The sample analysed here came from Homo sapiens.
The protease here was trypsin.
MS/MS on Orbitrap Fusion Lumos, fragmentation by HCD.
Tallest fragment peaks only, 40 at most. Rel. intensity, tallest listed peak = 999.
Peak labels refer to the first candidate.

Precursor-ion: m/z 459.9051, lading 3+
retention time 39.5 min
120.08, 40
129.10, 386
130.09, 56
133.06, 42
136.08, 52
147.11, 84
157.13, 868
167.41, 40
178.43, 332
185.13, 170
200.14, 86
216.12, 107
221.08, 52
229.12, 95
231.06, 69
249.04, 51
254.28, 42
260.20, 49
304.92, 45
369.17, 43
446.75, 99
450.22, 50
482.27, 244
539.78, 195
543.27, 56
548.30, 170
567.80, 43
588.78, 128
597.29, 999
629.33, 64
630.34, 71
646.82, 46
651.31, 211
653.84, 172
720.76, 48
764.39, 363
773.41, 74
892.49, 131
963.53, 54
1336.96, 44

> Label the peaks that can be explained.
ion	m/z
Imm-F	120.08
y1-18	129.10
y1-17	130.09
y1	147.11
a2	157.13
b2	185.13
int AK	200.14
int LD	229.12
int DD	231.06
y7^2	446.75
y8^2	482.27
y9^2	539.78
y10-17^2	588.78
y10^2	597.29
y5	651.31
y11^2	653.84
y6	764.39
y7	892.49
y8	963.53

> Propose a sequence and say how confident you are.
- ALDDAKINFNEK (high)

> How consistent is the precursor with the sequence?
We calculate m/z 459.9051, so the error is -0.1 ppm.

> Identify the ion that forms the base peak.
That's y10^2 at m/z 597.29, in other words the last 10 residues (DDAKINFNEK), charge 2+.

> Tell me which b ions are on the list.
b2.

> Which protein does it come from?
Apolipoprotein B-100 (APOB, P04114), residues 2159 to 2170.